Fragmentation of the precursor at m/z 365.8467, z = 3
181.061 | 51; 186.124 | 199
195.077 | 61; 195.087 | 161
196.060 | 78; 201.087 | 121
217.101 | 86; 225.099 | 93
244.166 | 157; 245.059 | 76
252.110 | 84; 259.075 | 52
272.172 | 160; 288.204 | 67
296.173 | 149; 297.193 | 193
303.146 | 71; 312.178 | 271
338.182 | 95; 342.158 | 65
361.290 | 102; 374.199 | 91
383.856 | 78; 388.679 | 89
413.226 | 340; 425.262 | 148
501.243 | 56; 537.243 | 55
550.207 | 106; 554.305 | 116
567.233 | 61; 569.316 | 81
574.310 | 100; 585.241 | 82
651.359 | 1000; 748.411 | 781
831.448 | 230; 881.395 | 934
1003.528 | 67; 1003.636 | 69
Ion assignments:
288.204	y2
425.262	y3
554.305	y4
651.359	y5
748.411	y6
201.087	b2
831.448	y7-CH4SO
Peptide call: AEM[Oxidation]PPEHLR
Probability: 0.99
Modifications: oxidation on M3; Theoretical neutral mass: 1094.5179 Da; Mass error: +0.4 ppm; Share of listed intensity explained: 36%; Bonds covered: 6 of 8; Observed mass: 1094.518 Da; Order not shown by the fragments: A1-E2, L8-R9

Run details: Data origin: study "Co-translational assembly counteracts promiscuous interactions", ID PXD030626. The biological source of the sample is Saccharomyces cerevisiae. The protease used was trypsin. Data acquired on Orbitrap Fusion Lumos. The software merged each recognised isotope cluster into one peak at charge 1.